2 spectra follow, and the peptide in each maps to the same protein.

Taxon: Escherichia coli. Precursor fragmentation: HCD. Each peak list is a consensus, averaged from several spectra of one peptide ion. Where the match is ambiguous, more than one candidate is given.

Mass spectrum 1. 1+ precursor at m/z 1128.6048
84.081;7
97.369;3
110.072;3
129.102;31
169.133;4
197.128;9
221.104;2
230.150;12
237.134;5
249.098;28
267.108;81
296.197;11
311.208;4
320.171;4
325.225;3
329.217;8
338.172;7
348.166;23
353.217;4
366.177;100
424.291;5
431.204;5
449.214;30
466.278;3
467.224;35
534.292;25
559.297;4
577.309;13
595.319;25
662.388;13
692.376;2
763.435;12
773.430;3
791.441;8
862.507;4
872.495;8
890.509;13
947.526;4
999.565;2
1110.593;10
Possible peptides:
1. EHVTKPVVGY (prob. 0.99)
Marked peaks: 338.172 y3, 534.292 y5, 662.388 y6, 763.435 y7, 862.507 y8, 999.565 y9, 267.108 b2, 366.177 b3, 467.224 b4, 595.319 b5, 692.376 b6, 791.441 b7, 890.509 b8, 947.526 b9, 577.309 b5-18, 773.430 b7-18, 872.495 b8-18, 1110.593 prec-18, 169.133 PV-28 internal, 197.128 PV internal, 230.150 TK internal, 237.134 HV internal, 296.197 PVV internal, 311.208 VTK-18 internal, 325.225 KPV internal, 329.217 VTK internal, 353.217 PVVG internal, 424.291 KPVV internal, 466.278 HVTK internal, 84.081 immonium K-17, 110.072 immonium H

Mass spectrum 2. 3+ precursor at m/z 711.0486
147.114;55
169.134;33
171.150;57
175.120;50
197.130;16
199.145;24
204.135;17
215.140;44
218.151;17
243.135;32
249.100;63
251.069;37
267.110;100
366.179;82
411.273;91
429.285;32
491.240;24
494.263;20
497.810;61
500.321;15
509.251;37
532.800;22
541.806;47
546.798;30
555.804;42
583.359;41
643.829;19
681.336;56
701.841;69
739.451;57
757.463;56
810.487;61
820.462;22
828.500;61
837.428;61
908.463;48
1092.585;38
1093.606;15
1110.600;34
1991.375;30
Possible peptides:
1. EHVTKPVVGYIAGVT[Phospho]APKGK (prob. 0.99)
Marked peaks: 147.114 y1, 204.135 y2, 429.285 y4, 500.321 y5, 681.336 y6, 837.428 y8, 908.463 y9, 267.110 b2, 366.179 b3, 1110.600 b10, 555.804 b10^2, 411.273 y4-18, 583.359 y6-98, 739.451 y8-98, 810.487 y9-98, 249.100 b2-18, 1092.585 b10-18, 546.798 b10-18^2, 169.134 PV-28 internal, 171.150 VV-28 internal, 197.130 PV internal, 199.145 VV internal, 1093.606 b10-18 13C

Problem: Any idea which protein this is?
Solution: Succinate--CoA ligase [ADP-forming] subunit alpha (sucD, P0AGE9).

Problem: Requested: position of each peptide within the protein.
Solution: EHVTKPVVGY (224-233), EHVTKPVVGYIAGVTAPKGK (224-243).

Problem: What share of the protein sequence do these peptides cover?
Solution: 20 of 289 residues; coverage 7%.